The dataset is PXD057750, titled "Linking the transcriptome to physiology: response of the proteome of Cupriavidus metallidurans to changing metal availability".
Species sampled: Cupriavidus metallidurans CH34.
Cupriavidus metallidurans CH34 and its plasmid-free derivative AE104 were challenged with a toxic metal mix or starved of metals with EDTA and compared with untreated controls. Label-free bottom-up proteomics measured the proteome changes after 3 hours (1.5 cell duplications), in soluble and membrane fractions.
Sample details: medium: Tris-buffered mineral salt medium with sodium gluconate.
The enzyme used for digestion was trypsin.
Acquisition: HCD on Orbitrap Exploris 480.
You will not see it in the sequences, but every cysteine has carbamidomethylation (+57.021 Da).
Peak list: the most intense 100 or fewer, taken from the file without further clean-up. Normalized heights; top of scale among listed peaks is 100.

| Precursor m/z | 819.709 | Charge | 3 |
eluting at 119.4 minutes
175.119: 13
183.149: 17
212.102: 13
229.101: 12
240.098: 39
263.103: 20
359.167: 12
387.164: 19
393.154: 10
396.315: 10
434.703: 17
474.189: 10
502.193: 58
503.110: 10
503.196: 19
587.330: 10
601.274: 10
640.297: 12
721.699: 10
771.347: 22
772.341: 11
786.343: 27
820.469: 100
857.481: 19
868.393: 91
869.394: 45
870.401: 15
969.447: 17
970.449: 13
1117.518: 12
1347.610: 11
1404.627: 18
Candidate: (pyro)-QQFDVNAGPIGGSSFTPMNTSYR, probability 99%
Molecular formula: C107H157N29O36S; Monoisotopic mass: 2456.1067 Da; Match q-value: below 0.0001; Source protein: Penicillin amidase (Peptidase S45) (Rmet_5635, Q1LBI2); Residues: 714-736; Organism: Cupriavidus metallidurans; Precursor neutral mass: 2456.105 Da
Assigned peaks: 175.119 y1+ | 212.102 a2+ | 229.101 int PM | 240.098 b2+ | 263.103 int FD | 359.167 a3+ | 387.164 b3+ | 434.703 y7++ | 502.193 b4+ | 503.196 b4+ iso1 | 640.297 y5+ | 771.347 y6+ | 786.343 b7+ | 868.393 y7+ | 869.394 y7+ iso1 | 870.401 y7+ iso2 | 969.447 y8+ | 970.449 y8+ iso1 | 1347.610 y12+ | 1404.627 y13+